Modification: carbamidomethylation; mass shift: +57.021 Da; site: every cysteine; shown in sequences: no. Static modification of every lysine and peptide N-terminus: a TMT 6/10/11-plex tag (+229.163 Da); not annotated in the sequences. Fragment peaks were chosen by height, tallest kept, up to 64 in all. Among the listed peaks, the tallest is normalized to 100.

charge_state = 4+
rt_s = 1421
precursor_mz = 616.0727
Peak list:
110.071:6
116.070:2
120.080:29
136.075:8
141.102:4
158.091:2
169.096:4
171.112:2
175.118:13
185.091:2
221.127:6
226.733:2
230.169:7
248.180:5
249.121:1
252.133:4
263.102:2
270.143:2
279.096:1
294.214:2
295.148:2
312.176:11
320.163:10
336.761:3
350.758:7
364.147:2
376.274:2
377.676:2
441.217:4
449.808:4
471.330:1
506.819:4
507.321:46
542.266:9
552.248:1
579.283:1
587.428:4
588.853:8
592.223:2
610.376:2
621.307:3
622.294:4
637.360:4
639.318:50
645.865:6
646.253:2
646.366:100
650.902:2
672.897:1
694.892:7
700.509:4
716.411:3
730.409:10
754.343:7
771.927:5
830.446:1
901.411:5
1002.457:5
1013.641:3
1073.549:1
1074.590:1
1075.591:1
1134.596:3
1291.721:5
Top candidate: KLPTDYDPATFDPTEHR, probability 0.99
Mods: only the fixed ones
Calculated mass: 2460.2691 Da
Mass error: -3.0 ppm
Share of listed intensity explained: 89%
Cleavages seen: 15 of 16
Neutral mass: 2460.262 Da
Stretches of unproven order: P3-T4
Peaks accounted for: 110.071: immonium H | 120.080: immonium F | 136.075: immonium Y | 141.102: int PA-CO | 158.091: y1-NH3 | 169.096: int PA | 175.118: y1 | 221.127: int TF-CO | 230.169: tag ion | 249.121: int TF | 252.133: int PAT-H2O | 263.102: int FD | 270.143: int PAT | 279.096: int DY | 294.214: b1++ | 295.148: y2-NH3 | 312.176: y2 | 320.163: y5++ | 350.758: b2++ | 364.147: int TFD | 377.676: y6++ | 441.217: y3 | 449.808: b4++ | 507.321: b5++ | 542.266: y4 | 587.428: b1 | 588.853: b6++ | 592.223: int PTDYD | 621.307: y5-H2O | 622.294: y5-NH3 | 637.360: b7-H2O++ | 639.318: y5 | 646.366: b7++ | 694.892: b8++ | 700.509: b2 | 730.409: b9++ | 754.343: y6 | 771.927: b10-H2O++ | 901.411: y7 | 1002.457: y8 | 1013.641: b5 | 1291.721: b7

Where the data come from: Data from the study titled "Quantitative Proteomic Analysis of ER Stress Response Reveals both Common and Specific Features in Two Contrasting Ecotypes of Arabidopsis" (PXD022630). The sample under study is from Arabidopsis thaliana. Experimental condition: material: whole seedlings. The proteins were cleaved with trypsin. Instrument: Q Exactive, HCD.